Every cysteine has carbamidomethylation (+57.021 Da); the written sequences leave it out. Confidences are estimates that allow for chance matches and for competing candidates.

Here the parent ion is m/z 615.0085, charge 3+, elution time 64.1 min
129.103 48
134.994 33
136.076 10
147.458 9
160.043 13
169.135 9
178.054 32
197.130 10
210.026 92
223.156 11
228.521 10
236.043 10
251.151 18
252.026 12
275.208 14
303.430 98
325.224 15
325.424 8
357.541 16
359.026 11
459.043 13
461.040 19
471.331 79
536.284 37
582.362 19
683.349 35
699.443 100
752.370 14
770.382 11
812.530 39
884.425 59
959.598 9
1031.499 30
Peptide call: HLGLDFSNFIVEPVKK
Match confidence: confident
Could also be: none in contention
PTMs: none
Elemental formula: C87H135N21O23
Residues whose order the peaks leave open: H1-L2, G3-D5, V11-E12, P13-V14
Assignments:
mz,ion
129.103,y1-H2O
169.135,internal-PV-CO
197.130,internal-PV
223.156,a2
251.151,b2
275.208,y2
325.224,internal-PVK
471.331,y4
536.284,b5
582.362,y5-H2O
683.349,b6
699.443,y6
752.370,b7-H2O
770.382,b7
812.530,y7
884.425,b8
959.598,y8
1031.499,b9

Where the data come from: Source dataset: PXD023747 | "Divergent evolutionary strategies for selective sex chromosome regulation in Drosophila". Material from Drosophila virilis was analysed. Recorded for this sample: treatment: FLAG pull-down of MSL2vir-FLAG; extract: anti-FLAG affinity purification, on-bead tryptic digest. Digestion enzyme: trypsin. Instrument = Q Exactive HF; fragmentation = HCD.